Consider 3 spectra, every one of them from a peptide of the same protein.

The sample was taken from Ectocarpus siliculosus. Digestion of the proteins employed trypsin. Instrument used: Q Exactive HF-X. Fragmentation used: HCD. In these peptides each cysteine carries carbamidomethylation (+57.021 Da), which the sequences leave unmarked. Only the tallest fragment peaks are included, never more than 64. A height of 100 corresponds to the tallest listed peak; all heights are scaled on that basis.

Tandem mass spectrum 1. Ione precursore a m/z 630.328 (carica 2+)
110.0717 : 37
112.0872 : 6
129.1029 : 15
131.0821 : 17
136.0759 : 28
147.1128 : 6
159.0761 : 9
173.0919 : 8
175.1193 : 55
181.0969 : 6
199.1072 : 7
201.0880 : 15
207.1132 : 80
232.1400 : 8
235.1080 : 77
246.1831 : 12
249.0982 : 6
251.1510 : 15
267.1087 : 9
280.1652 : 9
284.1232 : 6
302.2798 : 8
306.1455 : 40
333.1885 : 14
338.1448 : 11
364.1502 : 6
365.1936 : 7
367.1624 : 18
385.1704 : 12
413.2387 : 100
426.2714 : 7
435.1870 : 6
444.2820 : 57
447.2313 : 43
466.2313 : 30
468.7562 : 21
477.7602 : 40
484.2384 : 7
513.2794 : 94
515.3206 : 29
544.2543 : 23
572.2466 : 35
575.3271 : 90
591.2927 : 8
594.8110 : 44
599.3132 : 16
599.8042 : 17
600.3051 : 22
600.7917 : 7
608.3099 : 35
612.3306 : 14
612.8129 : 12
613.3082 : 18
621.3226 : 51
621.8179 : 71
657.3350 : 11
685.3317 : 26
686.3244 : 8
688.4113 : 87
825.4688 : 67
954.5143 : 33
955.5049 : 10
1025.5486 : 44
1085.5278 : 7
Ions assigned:
y1 +R 175.1193
y2 +G 232.1400
y3 +T 333.1885
y4 +N 447.2313
y5 +K 575.3271
y6 +L 688.4113
y7 +H 825.4688
y7++ 413.2387
y8 +E 954.5143
y8++ 477.7602
y9 +A 1025.5486
y9++ 513.2794
y10++ +Y 594.8110
b2 +AY 235.1080
b3 +A 306.1455
b4 +E 435.1870
b5 +H 572.2466
b6 +L 685.3317
y8-H2O++ 468.7562
a2 207.1132
a5 544.2543
a6 657.3350
p-H2O++ 621.3226
p-NH3++ 621.8179
int. TG-CO 131.0821
int. TG 159.0761
int. AE-CO 173.0919
int. AE 201.0880
int. EH-H2O 249.0982
int. HL 251.1510
int. EH 267.1087
int. AEH 338.1448
int. YAE 364.1502
Imm-H 110.0717
Imm-R-NH3 112.0872
Imm-Y 136.0759
Top hit: AYAEHLKNTGR
Match confidence: 0.99

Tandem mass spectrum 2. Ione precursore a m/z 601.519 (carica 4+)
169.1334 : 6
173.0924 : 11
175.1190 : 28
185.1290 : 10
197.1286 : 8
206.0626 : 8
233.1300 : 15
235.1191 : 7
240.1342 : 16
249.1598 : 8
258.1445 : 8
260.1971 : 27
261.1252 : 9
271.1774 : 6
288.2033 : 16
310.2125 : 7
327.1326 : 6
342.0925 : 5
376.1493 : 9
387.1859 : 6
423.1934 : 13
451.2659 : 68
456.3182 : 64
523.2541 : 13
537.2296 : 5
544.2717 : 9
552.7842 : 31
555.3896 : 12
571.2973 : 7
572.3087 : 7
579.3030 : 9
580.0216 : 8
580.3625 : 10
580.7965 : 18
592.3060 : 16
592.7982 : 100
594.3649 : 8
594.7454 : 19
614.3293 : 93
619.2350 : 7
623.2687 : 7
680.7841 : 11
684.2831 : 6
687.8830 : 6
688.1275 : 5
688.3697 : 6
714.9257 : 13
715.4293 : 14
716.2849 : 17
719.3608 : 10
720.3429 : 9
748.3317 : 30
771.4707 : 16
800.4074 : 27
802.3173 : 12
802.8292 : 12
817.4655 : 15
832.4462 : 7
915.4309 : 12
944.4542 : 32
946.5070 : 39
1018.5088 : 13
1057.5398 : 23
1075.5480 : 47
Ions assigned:
y1 +R 175.1190
y2 +I 288.2033
y3 +Y 451.2659
y4 +Y 614.3293
y5 +W 800.4074
y6 +D 915.4309
b2 +TA 173.0924
b10++ 623.2687
b11++ +D 680.7841
b13++ +QD 802.3173
y2-NH3 271.1774
int. PYD 376.1493
int. PYDQD 619.2350
Top hit: TAPHK(+14.02)EM(+15.99)CPYDQDWYYIR
Match confidence: 0.99

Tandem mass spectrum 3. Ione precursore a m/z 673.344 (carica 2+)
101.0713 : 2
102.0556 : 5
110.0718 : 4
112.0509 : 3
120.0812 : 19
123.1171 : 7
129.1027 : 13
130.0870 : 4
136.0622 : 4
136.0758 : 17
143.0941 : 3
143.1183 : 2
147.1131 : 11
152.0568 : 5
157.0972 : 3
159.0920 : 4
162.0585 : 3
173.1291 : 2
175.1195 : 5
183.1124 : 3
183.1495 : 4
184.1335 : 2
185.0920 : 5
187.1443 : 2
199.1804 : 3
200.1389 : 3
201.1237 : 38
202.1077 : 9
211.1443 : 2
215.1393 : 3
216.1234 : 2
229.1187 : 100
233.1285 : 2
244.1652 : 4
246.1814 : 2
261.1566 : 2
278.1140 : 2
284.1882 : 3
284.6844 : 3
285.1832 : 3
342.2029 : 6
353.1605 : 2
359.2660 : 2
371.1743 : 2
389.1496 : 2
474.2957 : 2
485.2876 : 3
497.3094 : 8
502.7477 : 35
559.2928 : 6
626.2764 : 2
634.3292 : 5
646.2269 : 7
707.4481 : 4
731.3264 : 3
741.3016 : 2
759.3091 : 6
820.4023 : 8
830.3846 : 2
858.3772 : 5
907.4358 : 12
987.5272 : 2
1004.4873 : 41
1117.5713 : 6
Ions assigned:
y1 +K 147.1131
y2 +V 246.1814
y3 +L 359.2660
y4 +D 474.2957
y5 +C 634.3292
y6 +W 820.4023
y7 +S 907.4358
y8 +P 1004.4873
y8++ 502.7477
y9 +L 1117.5713
y9++ 559.2928
b2 +VE 229.1187
b3 +L 342.2029
y1-H2O 129.1027
y1-NH3 130.0870
a2 201.1237
int. PS-CO 157.0972
int. LP-CO 183.1495
int. PS 185.0920
int. LP 211.1443
int. PSW-H2O 353.1605
int. PSW 371.1743
int. CDL 389.1496
int. PSWCD 646.2269
int. PSWCDL 759.3091
Imm-E 102.0556
Imm-W 159.0920
Top hit: VELPSWCDLVK
Match confidence: 0.99

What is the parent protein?
40S ribosomal protein S19 (Esi_0187_0055, D7FP92).

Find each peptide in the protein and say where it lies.
AYAEHLKNTGR (22-32), VELPSWCDLVK (33-43), TAPHKEMCPYDQDWYYIR (44-61).

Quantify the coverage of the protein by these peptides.
Of the 148 residues in the protein, the peptides cover 40, or 27%.